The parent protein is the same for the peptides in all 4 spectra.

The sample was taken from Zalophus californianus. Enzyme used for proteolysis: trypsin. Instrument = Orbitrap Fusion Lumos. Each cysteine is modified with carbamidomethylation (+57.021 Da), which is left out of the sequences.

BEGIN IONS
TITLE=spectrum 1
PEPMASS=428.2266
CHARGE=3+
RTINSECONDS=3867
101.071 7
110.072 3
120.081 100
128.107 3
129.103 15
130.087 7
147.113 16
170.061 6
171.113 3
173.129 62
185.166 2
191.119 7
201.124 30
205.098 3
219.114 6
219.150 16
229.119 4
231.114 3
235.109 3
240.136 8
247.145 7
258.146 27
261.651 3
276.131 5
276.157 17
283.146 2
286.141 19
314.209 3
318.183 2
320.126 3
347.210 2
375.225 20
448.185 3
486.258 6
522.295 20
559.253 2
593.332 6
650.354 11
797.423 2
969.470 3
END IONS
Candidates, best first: {"TVIGDFGAFVEK": "99%"}
Assigned peaks: 120.081 = immonium F, 173.129 = a2, 201.124 = b2, 258.146 = y2-H2O, 375.225 = y3, 522.295 = y4, 286.141 = int(IGD), 276.157 = y2, 147.113 = y1, 219.150 = int(FV-CO), 129.103 = y1-H2O, 650.354 = y6, 247.145 = int(FV), 130.087 = y1-NH3, 191.119 = int(AF-CO), 593.332 = y5, 486.258 = b5, 219.114 = int(AF), 229.119 = int(VE), 969.470 = y9, 261.651 = y4^2, 171.113 = int(IG), 314.209 = b3, 320.126 = int(GDF), 205.098 = int(FG), 797.423 = y7, 318.183 = int(AFV)

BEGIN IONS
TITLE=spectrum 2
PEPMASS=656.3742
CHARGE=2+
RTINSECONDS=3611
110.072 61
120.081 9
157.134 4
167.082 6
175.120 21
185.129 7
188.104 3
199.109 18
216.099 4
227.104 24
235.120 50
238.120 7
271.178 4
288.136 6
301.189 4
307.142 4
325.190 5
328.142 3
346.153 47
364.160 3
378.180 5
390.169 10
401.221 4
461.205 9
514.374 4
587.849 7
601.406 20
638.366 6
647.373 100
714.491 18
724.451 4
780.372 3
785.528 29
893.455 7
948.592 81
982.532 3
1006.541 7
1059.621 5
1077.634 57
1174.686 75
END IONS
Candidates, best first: {"HPEYAISLLLR": "99%"}
Assigned peaks: 647.373 = precursor-H2O^2, 948.592 = y8, 1174.686 = y10, 110.072 = immonium H, 1077.634 = y9, 235.120 = b2, 346.153 = b3-H2O, 785.528 = y7, 227.104 = int(PE), 175.120 = y1, 601.406 = y5, 199.109 = int(PE-CO), 714.491 = y6, 390.169 = int(PEY), 461.205 = int(PEYA), 1006.541 = b9-H2O, 587.849 = y10^2, 893.455 = b8-H2O, 185.129 = int(AI), 1059.621 = y9-H2O, 271.178 = y2-NH3, 514.374 = y4, 157.134 = int(AI-CO), 780.372 = b7-H2O, 364.160 = b3

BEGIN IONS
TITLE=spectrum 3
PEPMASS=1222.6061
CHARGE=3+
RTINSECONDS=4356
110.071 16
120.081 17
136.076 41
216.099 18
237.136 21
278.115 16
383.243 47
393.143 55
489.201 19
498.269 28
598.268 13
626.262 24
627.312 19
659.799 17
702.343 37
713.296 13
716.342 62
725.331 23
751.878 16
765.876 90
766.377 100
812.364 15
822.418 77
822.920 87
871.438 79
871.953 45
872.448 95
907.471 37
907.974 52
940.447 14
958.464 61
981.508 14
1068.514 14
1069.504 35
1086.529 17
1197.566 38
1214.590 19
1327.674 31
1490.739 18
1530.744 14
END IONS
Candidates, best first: {"YNDLGEEHFRGLVLVAFSQYLQQSPFEDHVK": "99%"}
Assigned peaks: 766.377 = b13^2 13C, 765.876 = b13^2, 822.920 = b14^2 13C, 871.438 = y7, 822.418 = b14^2, 716.342 = b12^2, 958.464 = y8, 393.143 = b3, 907.974 = b16^2 13C, 383.243 = y3, 871.953 = b15^2, 136.076 = immonium Y, 1197.566 = y10-NH3, 907.471 = b16^2, 1069.504 = y9-NH3, 1327.674 = y11, 498.269 = y4, 626.262 = int(PFEDH), 725.331 = int(PFEDHV), 237.136 = int(HV), 627.312 = y5, 489.201 = b4-NH3, 1214.590 = y10, 1490.739 = y12, 216.099 = int(SQ), 120.081 = immonium F, 659.799 = b11^2, 1086.529 = y9, 278.115 = b2, 110.071 = immonium H, 1068.514 = y9-H2O, 1530.744 = b13

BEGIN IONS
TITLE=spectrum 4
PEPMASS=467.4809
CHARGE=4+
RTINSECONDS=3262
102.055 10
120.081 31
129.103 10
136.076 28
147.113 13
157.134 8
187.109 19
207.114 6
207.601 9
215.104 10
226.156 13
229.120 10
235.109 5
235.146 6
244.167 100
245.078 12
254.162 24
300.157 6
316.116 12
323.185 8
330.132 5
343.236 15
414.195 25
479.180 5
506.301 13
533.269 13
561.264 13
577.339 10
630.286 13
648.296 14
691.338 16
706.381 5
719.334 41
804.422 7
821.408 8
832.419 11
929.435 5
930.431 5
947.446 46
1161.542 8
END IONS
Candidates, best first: {"RPCFSALDVDEAYVPK": "99%"}
Assigned peaks: 244.167 = y2, 947.446 = b8, 719.334 = b6, 120.081 = immonium F, 136.076 = immonium Y, 414.195 = b3, 254.162 = b2, 187.109 = int(DV-CO), 691.338 = a6, 343.236 = y3, 648.296 = b5, 226.156 = y2-H2O, 630.286 = b5-H2O, 561.264 = b4, 506.301 = y4, 147.113 = y1, 533.269 = a4, 245.078 = int(DE), 316.116 = int(DEA), 832.419 = b7, 102.055 = immonium E, 577.339 = y5, 229.120 = int(LD), 129.103 = y1-H2O, 215.104 = int(DV), 207.601 = b3^2, 1161.542 = b10, 821.408 = y7, 804.422 = a7, 300.157 = int(ALD), 207.114 = int(FS-CO), 330.132 = int(DVD), 235.109 = int(FS), 479.180 = int(DEAY), 930.431 = b8-H2O 13C, 706.381 = y6, 929.435 = b8-H2O

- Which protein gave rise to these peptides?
  Albumin (ALB, A0A6J2DJK1).

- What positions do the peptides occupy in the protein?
  YNDLGEEHFRGLVLVAFSQYLQQSPFEDHVK (35-65), HPEYAISLLLR (362-372), RPCFSALDVDEAYVPK (509-524), TVIGDFGAFVEK (570-581).

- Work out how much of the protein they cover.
  The coverage comes to 70 of 608 residues, or 12%.